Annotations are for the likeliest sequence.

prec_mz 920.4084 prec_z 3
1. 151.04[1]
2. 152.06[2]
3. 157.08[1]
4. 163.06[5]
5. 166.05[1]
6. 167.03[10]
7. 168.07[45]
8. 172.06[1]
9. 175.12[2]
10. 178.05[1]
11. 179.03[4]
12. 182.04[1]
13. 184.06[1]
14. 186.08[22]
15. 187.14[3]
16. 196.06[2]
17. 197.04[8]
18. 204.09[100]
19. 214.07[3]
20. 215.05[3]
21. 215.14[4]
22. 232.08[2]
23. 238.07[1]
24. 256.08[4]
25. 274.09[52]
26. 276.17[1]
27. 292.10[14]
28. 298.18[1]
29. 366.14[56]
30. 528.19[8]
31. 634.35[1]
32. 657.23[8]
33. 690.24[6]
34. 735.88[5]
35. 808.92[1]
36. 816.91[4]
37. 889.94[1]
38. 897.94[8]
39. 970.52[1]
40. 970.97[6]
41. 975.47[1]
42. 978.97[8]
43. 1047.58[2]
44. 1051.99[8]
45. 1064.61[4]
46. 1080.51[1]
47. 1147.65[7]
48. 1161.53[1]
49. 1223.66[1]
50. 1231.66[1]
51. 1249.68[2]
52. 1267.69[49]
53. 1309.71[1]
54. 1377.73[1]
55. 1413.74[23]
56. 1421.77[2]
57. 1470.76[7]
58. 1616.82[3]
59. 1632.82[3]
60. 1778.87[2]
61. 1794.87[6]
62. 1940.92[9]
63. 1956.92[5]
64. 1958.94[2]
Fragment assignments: 204.09 -> ox HexNAc, 366.14 -> ox HexHexNAc, 274.09 -> ox NeuAc-H2O, 1267.69 -> Y1, 168.07 -> ox HexNAc-2H2O, 1413.74 -> Y1+Fuc, 186.08 -> ox HexNAc-H2O, 292.10 -> ox NeuAc, 978.97 -> Y5++, 897.94 -> Y4++, 528.19 -> ox Hex2HexNAc, 657.23 -> ox HexHexNAcNeuAc, 1470.76 -> Y2, 1794.87 -> Y4, 735.88 -> Y2++, 1956.92 -> Y5, 816.91 -> Y3++, 1064.61 -> Y0, 215.14 -> b2, 187.14 -> a2, 1616.82 -> Y2+Fuc, 1632.82 -> Y3, 175.12 -> y1, 276.17 -> y2, 808.92 -> Y2+Fuc++, 634.35 -> Y1++, 298.18 -> b3-H2O
Top hit: TLTLFN(HexNAc3Hex4Fuc1NeuAc1)VTR (fairly confident)
PTMs: an N-glycan of composition HexNAc3Hex4Fuc1NeuAc1 on N6
Calculated monoisotopic mass: 2758.2053 Da
Precursor mass error: -0.7 ppm
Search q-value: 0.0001
Measured neutral mass: 2758.203 Da

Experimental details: The proteins underwent trypsin digestion. The data were collected using HCD fragmentation.